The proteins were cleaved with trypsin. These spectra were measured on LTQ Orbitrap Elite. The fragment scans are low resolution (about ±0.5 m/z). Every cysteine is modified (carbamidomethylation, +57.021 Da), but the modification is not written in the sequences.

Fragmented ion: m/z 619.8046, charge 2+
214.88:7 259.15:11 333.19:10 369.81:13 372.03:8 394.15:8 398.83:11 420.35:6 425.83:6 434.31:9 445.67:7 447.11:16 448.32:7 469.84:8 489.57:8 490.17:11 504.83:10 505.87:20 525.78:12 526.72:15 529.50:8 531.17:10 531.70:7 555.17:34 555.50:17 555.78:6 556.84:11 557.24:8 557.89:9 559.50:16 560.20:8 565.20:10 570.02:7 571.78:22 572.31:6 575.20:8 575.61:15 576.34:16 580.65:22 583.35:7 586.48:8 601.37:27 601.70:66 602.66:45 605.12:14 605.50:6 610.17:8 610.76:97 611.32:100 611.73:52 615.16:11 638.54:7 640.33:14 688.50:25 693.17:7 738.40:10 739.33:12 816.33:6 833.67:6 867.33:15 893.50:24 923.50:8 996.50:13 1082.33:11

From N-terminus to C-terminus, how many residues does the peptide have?
A total of 10 residues.

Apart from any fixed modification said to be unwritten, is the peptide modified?
No.

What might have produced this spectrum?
{"ELEEYKNASR": "near certain"}

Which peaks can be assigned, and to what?
y3 at 333.19; y6++ at 369.81; b3 at 372.03; y7++ at 434.31; y4 at 447.11; y9++ at 555.17; y5-H2O at 557.24; y5 at 575.20; precursor-H2O++ at 610.76; y6 at 738.40; y7 at 867.33; y8 at 996.50

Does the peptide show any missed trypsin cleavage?
Yes, 1; the enzyme did not cut after K6.

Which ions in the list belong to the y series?
y3, y4, y5, y6, y7, y8 and y9.

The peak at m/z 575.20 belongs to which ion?
mz=575.20; ion=y5; description=the last 5 residues (KNASR), charge 1+

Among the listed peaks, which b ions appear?
b3.